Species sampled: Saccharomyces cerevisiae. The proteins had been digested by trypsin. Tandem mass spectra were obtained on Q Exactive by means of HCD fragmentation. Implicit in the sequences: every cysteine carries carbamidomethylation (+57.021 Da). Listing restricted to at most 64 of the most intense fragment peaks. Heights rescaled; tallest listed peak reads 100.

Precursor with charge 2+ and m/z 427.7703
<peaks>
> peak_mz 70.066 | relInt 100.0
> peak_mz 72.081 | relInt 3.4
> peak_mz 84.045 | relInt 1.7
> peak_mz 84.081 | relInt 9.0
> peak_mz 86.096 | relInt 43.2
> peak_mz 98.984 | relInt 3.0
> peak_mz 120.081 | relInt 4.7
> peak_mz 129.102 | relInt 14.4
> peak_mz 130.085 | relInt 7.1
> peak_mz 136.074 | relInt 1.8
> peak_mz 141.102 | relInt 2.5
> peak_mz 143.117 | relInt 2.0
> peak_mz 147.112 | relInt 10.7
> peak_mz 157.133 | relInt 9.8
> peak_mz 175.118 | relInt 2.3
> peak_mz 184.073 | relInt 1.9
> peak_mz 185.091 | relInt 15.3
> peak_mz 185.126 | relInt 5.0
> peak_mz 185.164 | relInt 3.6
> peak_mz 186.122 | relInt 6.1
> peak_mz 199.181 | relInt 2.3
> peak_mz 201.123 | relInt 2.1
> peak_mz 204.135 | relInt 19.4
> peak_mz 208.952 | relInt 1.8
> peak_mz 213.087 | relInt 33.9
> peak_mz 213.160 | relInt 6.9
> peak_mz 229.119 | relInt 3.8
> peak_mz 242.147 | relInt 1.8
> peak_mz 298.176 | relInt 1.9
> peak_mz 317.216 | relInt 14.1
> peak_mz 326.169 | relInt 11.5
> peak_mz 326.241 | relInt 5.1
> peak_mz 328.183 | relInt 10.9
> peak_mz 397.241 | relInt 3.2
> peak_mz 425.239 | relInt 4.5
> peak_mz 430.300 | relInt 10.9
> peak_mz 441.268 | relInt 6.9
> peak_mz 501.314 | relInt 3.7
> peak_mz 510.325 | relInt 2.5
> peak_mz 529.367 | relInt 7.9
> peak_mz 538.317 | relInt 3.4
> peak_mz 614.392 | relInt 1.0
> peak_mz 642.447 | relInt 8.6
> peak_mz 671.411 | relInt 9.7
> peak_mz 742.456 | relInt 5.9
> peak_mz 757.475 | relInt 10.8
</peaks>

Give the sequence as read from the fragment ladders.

The precursor, m/z 427.7703 with charge state 2+, has neutral mass 853.526 Da.

In the y series, reading runs from the C-terminus and begins at water plus a proton (19.018):
y1 147.112: +128.094 = K
y2 204.135: +57.023 = G
y3 317.216: +113.081 = L/I
y4 430.300: +113.084 = L/I
y5 529.367: +99.067 = V
y6 642.447: +113.080 = L/I
y7 757.475: +115.028 = D
Remainder from the last y ion to MH+: 97.06 = P

b ladder, read from the N-terminal end, beginning with a proton (1.007):
b2 213.087: +212.080 = a mass that would fit D + P
b3 326.169: +113.082 = L/I
b4 425.239: +99.070 = V
b5 538.317: +113.078 = L/I
From: last b ion; to: whole peptide (MH+ - H2O); difference: 298.21 = a gap of unknown composition

matched_peptide = PDIVLLGK; calculated_mass = 853.527 Da. The masses do not tell L from I, so that choice is not read from the ladders.

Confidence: 99%
What each peak is:
147.11 y1
204.14 y2
317.22 y3
430.30 y4
529.37 y5
642.45 y6
757.48 y7
213.09 b2
326.17 b3
425.24 b4
538.32 b5
129.10 y1-H2O
130.09 y1-NH3
186.12 y2-H2O
185.09 a2
298.18 a3
397.24 a4
510.33 a5
185.16 int IV-CO
201.12 int DI-CO
213.16 int IV
229.12 int DI
326.24 int IVL
328.18 int DIV
441.27 int DIVL
70.07 Imm-P
72.08 Imm-V
84.08 Imm-K-NH3
86.10 Imm-L/I